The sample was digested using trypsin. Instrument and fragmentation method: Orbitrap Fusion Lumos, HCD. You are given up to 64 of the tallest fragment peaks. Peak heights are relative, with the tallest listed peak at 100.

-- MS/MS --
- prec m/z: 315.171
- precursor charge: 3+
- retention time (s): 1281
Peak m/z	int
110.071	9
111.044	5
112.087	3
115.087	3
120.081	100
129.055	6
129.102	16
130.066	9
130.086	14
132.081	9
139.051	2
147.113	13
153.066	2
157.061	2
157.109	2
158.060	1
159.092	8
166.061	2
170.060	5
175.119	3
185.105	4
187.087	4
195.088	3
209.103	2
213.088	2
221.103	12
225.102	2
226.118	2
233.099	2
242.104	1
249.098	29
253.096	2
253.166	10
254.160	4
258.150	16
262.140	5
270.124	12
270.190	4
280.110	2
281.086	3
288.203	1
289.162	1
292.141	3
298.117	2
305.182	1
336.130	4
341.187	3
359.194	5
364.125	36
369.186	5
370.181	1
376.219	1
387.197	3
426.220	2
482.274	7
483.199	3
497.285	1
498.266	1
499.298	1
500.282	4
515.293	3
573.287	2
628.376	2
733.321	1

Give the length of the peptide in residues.
Number of residues: 7.

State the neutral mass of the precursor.
Result 942.491 Da; calc: (m/z − 1.00728) × 3.

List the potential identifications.
1. EWIRPDK [0.99]

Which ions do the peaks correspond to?
imm. R-NH3 112.087 | y1-H2O 129.102 | y1-NH3 130.086 | y1 147.113 | imm. W 159.092 | y4++ 258.150 | y2 262.140 | b2-H2O 298.117 | y3 359.194 | y4-H2O 497.285 | y4-NH3 498.266 | y4 515.293 | y5 628.376

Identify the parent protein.
Distal membrane-arm assembly complex protein 2 (DMAC2, Q9NW81), residues 104 to 110.

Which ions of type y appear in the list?
y1, y2, y3, y4 and y5.

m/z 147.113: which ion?
The ion y1 accounts for m/z 147.113: the last residue (K), charge 1+.

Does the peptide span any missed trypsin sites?
No site was missed.